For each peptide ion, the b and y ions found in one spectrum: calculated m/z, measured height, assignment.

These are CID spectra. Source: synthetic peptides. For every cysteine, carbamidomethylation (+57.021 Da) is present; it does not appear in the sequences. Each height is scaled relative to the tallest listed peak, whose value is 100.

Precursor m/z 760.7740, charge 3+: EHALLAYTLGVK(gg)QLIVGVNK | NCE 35
226.119 | 2 <b4^2>
261.156 | 15 <y2>
267.109 | 8 <b2>
315.203 | 1 <y6^2>
318.179 | 2 <b6^2>
338.146 | 11 <b3>
360.224 | 5 <y3>
399.711 | 5 <b7^2>
417.246 | 43 <y4>
435.774 | 2 <y8^2>
451.230 | 6 <b4>
506.777 | 1 <b9^2>
516.314 | 41 <y5>
535.287 | 2 <b10^2>
556.843 | 16 <y9^2>
564.314 | 9 <b5>
584.822 | 2 <b11^2>
606.377 | 12 <y10^2>
629.398 | 30 <y6>
635.351 | 22 <b6>
691.430 | 16 <y12^2>
705.891 | 4 <b12^2>
742.482 | 43 <y7>
769.920 | 1 <b13^2>
798.414 | 8 <b7>
823.485 | 38 <y14^2>
826.462 | 6 <b14^2>
859.004 | 44 <y15^2>
870.541 | 25 <y8>
883.004 | 19 <b15^2>
899.462 | 7 <b8>
915.546 | 40 <y16^2>
932.538 | 17 <b16^2>
961.049 | 5 <b17^2>
972.088 | 22 <y17^2>
1007.607 | 100 <y18^2>
1010.583 | 10 <b18^2>
1012.546 | 9 <b9>
1067.605 | 7 <b19^2>
1069.568 | 7 <b10>
1076.136 | 1 <y19^2>
1112.679 | 17 <y9>
1168.636 | 11 <b11>
1211.747 | 3 <y10>
1268.769 | 13 <y11>
1381.853 | 2 <y12>

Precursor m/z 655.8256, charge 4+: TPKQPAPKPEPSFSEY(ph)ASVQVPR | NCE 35
199.108 | 1 <b2>
228.134 | 1 <b4^2>
250.153 | 2 <y4^2>
272.172 | 42 <y2>
299.687 | 4 <y5^2>
312.179 | 4 <b6^2>
327.203 | 2 <b3>
343.203 | 2 <y6^2>
371.240 | 36 <y3>
378.722 | 3 <y7^2>
424.753 | 6 <b8^2>
455.261 | 2 <b4>
469.254 | 1 <b13^3>
498.265 | 3 <b14^3>
499.299 | 52 <y4>
500.237 | 17 <y8^2>
537.801 | 9 <b10^2>
541.279 | 2 <b15^3>
564.758 | 13 <y9^2>
598.367 | 24 <y5>
608.274 | 17 <y10^2>
622.289 | 33 <b16^3>
623.351 | 34 <b6>
629.843 | 8 <b12^2>
634.300 | 4 <y16^3>
645.968 | 13 <b17^3>
674.978 | 19 <b18^3>
681.808 | 2 <y11^2>
685.399 | 28 <y6>
690.330 | 1 <y18^3>
703.377 | 57 <b13^2>
708.001 | 10 <b19^3>
720.404 | 1 <b7>
725.324 | 1 <y12^2>
746.893 | 29 <b14^2>
750.687 | 74 <b20^3>
756.436 | 18 <y7>
783.710 | 100 <b21^3>
811.415 | 9 <b15^2>
816.061 | 2 <b22^3>
838.372 | 1 <y14^2>
840.416 | 1 <y22^3>
848.499 | 3 <b8>
932.930 | 9 <b16^2>
968.448 | 13 <b17^2>
999.466 | 7 <y8>
1011.964 | 6 <b18^2>
1061.498 | 8 <b19^2>
1125.528 | 12 <b20^2>

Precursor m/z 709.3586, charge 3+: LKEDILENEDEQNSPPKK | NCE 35
242.186 | 4 <b2>
371.229 | 3 <b3>
372.261 | 2 <y3>
399.727 | 1 <y7^2>
464.248 | 4 <y8^2>
469.313 | 14 <y4>
486.256 | 4 <b4>
521.762 | 3 <y9^2>
556.345 | 4 <y5>
586.283 | 2 <y10^2>
599.340 | 6 <b5>
600.293 | 4 <b10^2>
643.305 | 6 <y11^2>
664.814 | 1 <b11^2>
670.388 | 5 <y6>
764.368 | 17 <y13^2>
785.865 | 1 <b13^2>
798.447 | 3 <y7>
820.910 | 12 <y14^2>
829.381 | 3 <b14^2>
841.467 | 5 <b7>
878.423 | 19 <y15^2>
926.434 | 1 <b16^2>
927.489 | 3 <y8>
942.945 | 100 <y16^2>
955.509 | 1 <b8>
990.481 | 5 <b17^2>
1006.992 | 3 <y17^2>
1042.516 | 4 <y9>
1084.552 | 1 <b9>
1171.559 | 1 <y10>
1199.579 | 4 <b10>
1285.602 | 2 <y11>
1657.755 | 1 <b14>

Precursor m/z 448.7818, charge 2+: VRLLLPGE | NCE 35
148.060 | 1 <y1>
205.082 | 1 <y2>
302.135 | 81 <y3>
346.745 | 6 <b6^2>
375.255 | 1 <b7^2>
415.219 | 16 <y4>
482.345 | 17 <b4>
595.429 | 100 <b5>
641.387 | 1 <y6>
749.503 | 4 <b7>

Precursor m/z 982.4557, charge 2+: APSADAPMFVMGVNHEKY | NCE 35
310.176 | 4 <y2>
327.166 | 2 <b4>
439.219 | 4 <y3>
442.193 | 22 <b5>
513.230 | 17 <b6>
538.763 | 2 <y9^2>
576.278 | 8 <y4>
677.818 | 2 <y11^2>
690.321 | 23 <y5>
726.344 | 13 <y12^2>
741.324 | 5 <b8>
761.863 | 27 <y13^2>
763.350 | 5 <b15^2>
789.389 | 5 <y6>
819.376 | 10 <y14^2>
827.871 | 14 <b16^2>
846.410 | 37 <y7>
854.895 | 17 <y15^2>
888.392 | 7 <b9>
891.919 | 53 <b17^2>
898.411 | 32 <y16^2>
946.937 | 16 <y17^2>
987.460 | 4 <b10>
1076.519 | 26 <y9>
1118.501 | 11 <b11>
1175.522 | 3 <b12>
1223.588 | 21 <y10>
1274.591 | 12 <b13>
1354.628 | 6 <y11>
1388.634 | 3 <b14>
1451.681 | 100 <y12>
1522.718 | 31 <y13>
1525.693 | 8 <b15>
1637.745 | 10 <y14>
1654.735 | 7 <b16>
1708.782 | 2 <y15>
1795.814 | 4 <y16>

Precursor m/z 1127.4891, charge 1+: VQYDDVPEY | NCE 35
408.177 | 8 <y3>
506.225 | 3 <b4>
507.245 | 2 <y4>
621.251 | 7 <b5>
720.320 | 100 <b6>
817.373 | 1 <b7>
900.362 | 5 <y7>
946.415 | 11 <b8>

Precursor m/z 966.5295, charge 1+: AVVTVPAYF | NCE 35
329.150 | 11 <y2>
371.229 | 1 <b4>
470.297 | 7 <b5>
497.239 | 100 <y4>
596.308 | 3 <y5>
697.356 | 4 <y6>
796.424 | 2 <y7>
801.451 | 9 <b8>

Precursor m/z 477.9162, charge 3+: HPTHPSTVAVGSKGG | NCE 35
235.119 | 13 <b2>
237.116 | 3 <b4^2>
261.156 | 5 <y3>
285.643 | 3 <b5^2>
288.161 | 2 <y7^2>
329.159 | 22 <b6^2>
336.167 | 14 <b3>
337.695 | 1 <y8^2>
348.188 | 9 <y4>
379.683 | 25 <b7^2>
388.219 | 2 <y9^2>
405.209 | 64 <y5>
429.217 | 58 <b8^2>
431.735 | 4 <y10^2>
464.735 | 100 <b9^2>
473.226 | 3 <b4>
504.278 | 57 <y6>
514.270 | 57 <b10^2>
542.780 | 17 <b11^2>
548.791 | 2 <y12^2>
570.278 | 3 <b5>
575.315 | 71 <y7>
586.296 | 28 <b12^2>
599.315 | 3 <y13^2>
647.841 | 75 <y14^2>
650.344 | 10 <b13^2>
657.310 | 3 <b6>
674.383 | 16 <y8>
678.855 | 2 <b14^2>
758.358 | 4 <b7>
775.431 | 18 <y9>
857.426 | 3 <b8>
862.463 | 4 <y10>
928.464 | 4 <b9>
959.516 | 3 <y11>

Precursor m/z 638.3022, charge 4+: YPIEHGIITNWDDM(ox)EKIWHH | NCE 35
261.123 | 3 <b2>
293.136 | 1 <y2>
320.658 | 1 <b5^2>
349.169 | 2 <b6^2>
374.207 | 1 <b3>
405.711 | 13 <b7^2>
462.253 | 9 <b8^2>
471.540 | 2 <y10^3>
479.215 | 4 <y3>
498.740 | 8 <y7^2>
503.250 | 2 <b4>
509.554 | 3 <y11^3>
512.777 | 10 <b9^2>
543.237 | 19 <y12^3>
556.253 | 17 <y8^2>
569.798 | 11 <b10^2>
580.931 | 12 <y13^3>
592.299 | 4 <y4>
613.767 | 17 <y9^2>
618.626 | 6 <y14^3>
662.838 | 3 <b11^2>
683.320 | 8 <y16^3>
691.331 | 3 <b17^3>
697.330 | 7 <b6>
706.806 | 51 <y10^2>
720.394 | 12 <y5>
726.334 | 6 <y17^3>
753.358 | 3 <b18^3>
763.828 | 100 <y11^2>
777.865 | 6 <b13^2>
796.379 | 82 <y19^3>
799.044 | 29 <b19^3>
810.414 | 22 <b7>
814.352 | 78 <y12^2>
849.437 | 2 <y6>
851.383 | 4 <b14^2>
870.894 | 43 <y13^2>
915.904 | 1 <b15^2>
923.499 | 13 <b8>
927.436 | 2 <y14^2>
955.946 | 2 <y15^2>
1024.546 | 3 <b9>
1036.493 | 1 <b17^2>
1129.533 | 2 <b18^2>
1138.589 | 2 <b10>

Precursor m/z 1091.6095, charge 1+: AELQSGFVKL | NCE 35
314.171 | 2 <b3>
359.265 | 3 <y3>
442.230 | 8 <b4>
506.334 | 5 <y4>
529.262 | 2 <b5>
563.355 | 18 <y5>
586.283 | 6 <b6>
650.387 | 32 <y6>
733.352 | 40 <b7>
778.446 | 13 <y7>
832.420 | 76 <b8>
891.530 | 100 <y8>
960.515 | 28 <b9>
1020.572 | 3 <y9>

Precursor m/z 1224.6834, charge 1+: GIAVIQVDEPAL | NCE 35
454.302 | 3 <b5>
582.361 | 5 <b6>
643.330 | 2 <y6>
681.429 | 17 <b7>
771.388 | 11 <y7>
796.456 | 10 <b8>
884.472 | 4 <y8>
925.499 | 100 <b9>
983.541 | 2 <y9>
1022.552 | 5 <b10>
1054.578 | 3 <y10>
1093.589 | 27 <b11>